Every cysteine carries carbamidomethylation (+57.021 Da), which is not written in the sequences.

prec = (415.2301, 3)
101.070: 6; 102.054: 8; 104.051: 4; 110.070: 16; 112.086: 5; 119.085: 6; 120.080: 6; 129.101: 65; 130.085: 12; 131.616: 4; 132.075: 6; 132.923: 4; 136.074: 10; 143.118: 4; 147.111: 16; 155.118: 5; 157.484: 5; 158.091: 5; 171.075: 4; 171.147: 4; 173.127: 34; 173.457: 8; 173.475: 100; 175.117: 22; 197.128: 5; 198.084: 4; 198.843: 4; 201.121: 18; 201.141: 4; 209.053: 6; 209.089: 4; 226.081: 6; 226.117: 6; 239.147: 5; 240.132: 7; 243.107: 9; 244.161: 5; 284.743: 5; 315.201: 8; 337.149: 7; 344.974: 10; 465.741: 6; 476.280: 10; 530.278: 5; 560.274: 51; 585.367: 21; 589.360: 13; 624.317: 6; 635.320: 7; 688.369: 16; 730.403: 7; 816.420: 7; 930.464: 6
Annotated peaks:
* 175.117 = y1
* 560.274 = y5
* 688.369 = y6
* 816.420 = y7
* 930.464 = y8
* 465.741 = y8^2
* 201.121 = b2
* 158.091 = y1-NH3
* 173.127 = a2
* 101.070 = immonium Q
* 112.086 = immonium R-NH3
Peptide call: ISLNQKPNSSR
How sure: very high, 99%
Modifications: none | Molecular formula: C51H90N18O18 | Mass error: +0.3 ppm | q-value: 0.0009 | Protein match: LIM domain only 7-like isoform X7 (ROHU_007823, A0A498MEA4) | Residues: 1316-1326 | Stretches of unproven order: I1-S2, P7-S10

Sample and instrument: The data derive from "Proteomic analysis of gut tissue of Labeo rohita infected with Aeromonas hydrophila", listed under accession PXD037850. Sample organism: Labeo rohita. Recorded for this sample: material: intestine tissue; treatment: vehicle (PBS injection); time: 48 hours post infection. The proteins had been digested by trypsin. MS instrument: Orbitrap Fusion | fragmentation: HCD.